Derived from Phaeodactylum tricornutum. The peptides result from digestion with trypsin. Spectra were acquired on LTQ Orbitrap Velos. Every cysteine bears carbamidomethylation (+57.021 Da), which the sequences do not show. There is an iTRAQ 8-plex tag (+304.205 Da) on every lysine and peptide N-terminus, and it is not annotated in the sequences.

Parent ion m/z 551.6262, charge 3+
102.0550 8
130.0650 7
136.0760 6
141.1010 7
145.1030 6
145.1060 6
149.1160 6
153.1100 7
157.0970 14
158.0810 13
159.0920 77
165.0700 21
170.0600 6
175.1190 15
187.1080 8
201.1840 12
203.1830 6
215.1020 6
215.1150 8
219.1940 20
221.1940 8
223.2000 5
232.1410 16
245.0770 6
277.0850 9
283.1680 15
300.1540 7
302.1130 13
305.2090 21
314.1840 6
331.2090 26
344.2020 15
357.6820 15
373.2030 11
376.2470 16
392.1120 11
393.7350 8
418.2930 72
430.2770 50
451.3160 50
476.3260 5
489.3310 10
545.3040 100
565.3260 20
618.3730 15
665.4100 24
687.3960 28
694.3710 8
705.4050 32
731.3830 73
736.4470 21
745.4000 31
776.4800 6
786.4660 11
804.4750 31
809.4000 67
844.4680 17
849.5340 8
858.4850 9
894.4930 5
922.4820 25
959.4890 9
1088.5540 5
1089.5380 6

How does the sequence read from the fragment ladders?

Neutral mass 1651.857 Da (precursor m/z 551.6262, 3+).

Here is the y series, read from the C-terminus and starting from water plus a proton (19.018):
y1 175.1190: +156.1012 = R
y2 232.1410: +57.0220 = G
y3 331.2090: +99.0680 = V
y4 430.2770: +99.0680 = V
y5 545.3040: +115.0270 = D
y6 731.3830: +186.0790 = W
y7 844.4680: +113.0850 = L/I
y8 959.4890: +115.0210 = D
From: last y ion; to: whole peptide (MH+); difference: 693.38 = a gap, not read here

b-ion series, N-terminus onward, starting at 1.007 (a proton):
b1 418.2930: +417.2857 = L/I with the terminal +304.21
b2 565.3260: +147.0330 = M(+15.99)
b3 694.3710: +129.0450 = E
b4 809.4000: +115.0290 = D
b5 922.4820: +113.0820 = L/I

The matched peptide is LM[Oxidation]EDLWDVVGR, calculated mass 1651.855 Da. Telling L from I takes more than these masses.

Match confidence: confident, 99%
Fragment assignments: immonium E at 102.0550; internal VG at 157.0970; immonium W at 159.0920; y1 at 175.1190; internal DV-CO at 187.1080; internal DV at 215.1020; y2-NH3 at 215.1150; y2 at 232.1410; internal ED at 245.0770; internal M[Oxidation]E at 277.0850; internal WD at 302.1130; y3-NH3 at 314.1840; y3 at 331.2090; y6-NH3²⁺ at 357.6820; internal M[Oxidation]ED at 392.1120; b1 at 418.2930; y4 at 430.2770; y5 at 545.3040; b2 at 565.3260; b3 at 694.3710; y6 at 731.3830; b4-CH4SO at 745.4000; b4 at 809.4000; y7 at 844.4680; b5-CH4SO at 858.4850; a5 at 894.4930; b5 at 922.4820; y8 at 959.4890